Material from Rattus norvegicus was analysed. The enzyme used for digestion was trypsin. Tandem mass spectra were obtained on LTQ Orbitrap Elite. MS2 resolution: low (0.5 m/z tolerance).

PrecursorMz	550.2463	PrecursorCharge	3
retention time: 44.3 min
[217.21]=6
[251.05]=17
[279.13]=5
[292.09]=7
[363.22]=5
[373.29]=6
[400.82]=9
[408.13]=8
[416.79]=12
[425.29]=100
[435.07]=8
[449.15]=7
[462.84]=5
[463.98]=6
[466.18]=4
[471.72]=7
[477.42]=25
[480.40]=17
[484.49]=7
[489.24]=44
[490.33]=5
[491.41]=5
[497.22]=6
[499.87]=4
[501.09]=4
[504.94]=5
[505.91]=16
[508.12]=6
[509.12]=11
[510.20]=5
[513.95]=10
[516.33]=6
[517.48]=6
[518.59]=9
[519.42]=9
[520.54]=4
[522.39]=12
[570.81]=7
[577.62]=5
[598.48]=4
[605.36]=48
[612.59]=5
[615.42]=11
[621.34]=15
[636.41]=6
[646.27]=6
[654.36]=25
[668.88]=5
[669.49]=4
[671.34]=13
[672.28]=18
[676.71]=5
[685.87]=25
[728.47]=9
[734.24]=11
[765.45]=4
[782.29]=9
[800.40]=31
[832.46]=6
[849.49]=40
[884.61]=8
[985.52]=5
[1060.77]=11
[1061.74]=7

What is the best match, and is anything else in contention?
DYETYQPFQNSTR
Probability correct: 99%
Alternatives: n/a

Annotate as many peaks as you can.
b2+ (279.13), y3+ (363.22), b6++ (400.82), b3+ (408.13), y7++ (425.29), y4+ (477.42), y8-H2O++ (480.40), y8++ (489.24), b4+ (509.12), b8-H2O++ (513.95), y9++ (570.81), y5+ (605.36), y10++ (621.34), b5-H2O+ (654.36), b5+ (672.28), y11++ (685.87), b6-H2O+ (782.29), b6+ (800.40), y7-NH3+ (832.46), y7+ (849.49)

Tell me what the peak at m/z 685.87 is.
At m/z 685.87: y11++, corresponding to the last 11 residues (ETYQPFQNSTR), charge 2+.

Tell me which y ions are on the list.
y3, y4, y5, y7, y8, y9, y10 and y11.

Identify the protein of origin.
RCG53354 (rCG_53354, A6JMY4), residues 621 to 633; the same sequence is also encoded elsewhere (other genes: 1).